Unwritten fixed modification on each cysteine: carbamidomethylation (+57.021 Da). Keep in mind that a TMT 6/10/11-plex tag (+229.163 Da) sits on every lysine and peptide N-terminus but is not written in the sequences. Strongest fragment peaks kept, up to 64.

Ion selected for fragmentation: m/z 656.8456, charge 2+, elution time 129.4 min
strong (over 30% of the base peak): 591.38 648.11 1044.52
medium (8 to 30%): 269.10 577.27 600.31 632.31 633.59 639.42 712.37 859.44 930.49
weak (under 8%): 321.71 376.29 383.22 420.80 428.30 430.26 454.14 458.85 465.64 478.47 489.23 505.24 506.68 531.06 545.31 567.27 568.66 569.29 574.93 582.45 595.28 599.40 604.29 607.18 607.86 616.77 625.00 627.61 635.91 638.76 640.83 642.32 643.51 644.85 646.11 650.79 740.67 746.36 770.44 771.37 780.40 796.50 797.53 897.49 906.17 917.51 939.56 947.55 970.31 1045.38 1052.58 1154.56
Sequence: LCENIANHL, near certain, 99%
Mods: only the fixed ones | Theoretical neutral mass: 1311.6808 Da | Explained intensity: 53% | Backbone bonds with an ion: 6 of 8 | Protein: Catalase (Cat, P04762) | Organism: Rattus norvegicus | Observed mass: 1311.677 Da | Residues the ladder does not order: L1-E3
Marked peaks: 269.10 [y2]; 383.22 [y3]; 454.14 [y4]; 567.27 [y5]; 632.31 [b3]; 746.36 [b4]; 859.44 [b5]; 930.49 [b6]; 1044.52 [b7]; 591.38 [b8^2]; 604.29 [a3]; 648.11 [p-H2O^2]; 1045.38 [b7 13C]

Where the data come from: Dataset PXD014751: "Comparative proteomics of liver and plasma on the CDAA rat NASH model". Organism: Rattus norvegicus. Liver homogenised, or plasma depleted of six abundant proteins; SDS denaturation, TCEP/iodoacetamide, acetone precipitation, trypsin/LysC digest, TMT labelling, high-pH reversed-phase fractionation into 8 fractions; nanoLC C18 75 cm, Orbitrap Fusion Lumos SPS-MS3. Conditions of this sample: strain: Han Wistar (RjHan:WI); time: 12 weeks on diet; diet: CDAA and CSAA animals mixed in one TMT plex. The protein sample was treated with trypsin for digestion. Peptides were fragmented with CID and the spectra were recorded on Orbitrap Fusion Lumos. Expect fragment mass errors of up to 0.5 m/z.